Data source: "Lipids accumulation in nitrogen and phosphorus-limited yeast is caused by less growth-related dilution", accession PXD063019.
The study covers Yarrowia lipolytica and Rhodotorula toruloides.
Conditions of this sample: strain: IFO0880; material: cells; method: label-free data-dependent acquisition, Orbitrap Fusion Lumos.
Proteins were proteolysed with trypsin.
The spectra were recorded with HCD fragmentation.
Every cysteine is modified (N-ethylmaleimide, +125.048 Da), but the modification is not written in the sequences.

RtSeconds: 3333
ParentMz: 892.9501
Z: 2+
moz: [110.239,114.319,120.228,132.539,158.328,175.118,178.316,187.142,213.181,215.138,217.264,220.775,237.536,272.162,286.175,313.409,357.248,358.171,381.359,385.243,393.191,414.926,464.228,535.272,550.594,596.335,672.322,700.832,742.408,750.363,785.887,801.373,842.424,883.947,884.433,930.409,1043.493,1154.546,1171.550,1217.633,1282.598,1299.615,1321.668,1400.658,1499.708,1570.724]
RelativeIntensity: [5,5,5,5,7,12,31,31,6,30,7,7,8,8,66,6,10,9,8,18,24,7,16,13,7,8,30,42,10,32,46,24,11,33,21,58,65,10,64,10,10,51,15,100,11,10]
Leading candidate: TLAVTQQIEEHAASMR, probability 99%
Modifications: none
Calculated mass: 1783.8887 Da
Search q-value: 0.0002
Residues the ladder does not order: S14-M15
Ions assigned: {"y1": 175.118, "a2": 187.142, "b2": 215.138, "int AVT": 272.162, "b3": 286.175, "a4": 357.248, "int TQQ": 358.171, "b4": 385.243, "y3": 393.191, "y4": 464.228, "y5": 535.272, "b6-18": 596.335, "y6": 672.322, "y12(2+)": 700.832, "b7": 742.408, "y13(2+)": 750.363, "y14(2+)": 785.887, "y7": 801.373, "y15(2+)": 842.424, "parent-18(2+)": 883.947, "parent-17(2+)": 884.433, "y8": 930.409, "y9": 1043.493, "y10": 1171.550, "y11-17": 1282.598, "y11": 1299.615, "b12": 1321.668, "y12": 1400.658, "y13": 1499.708}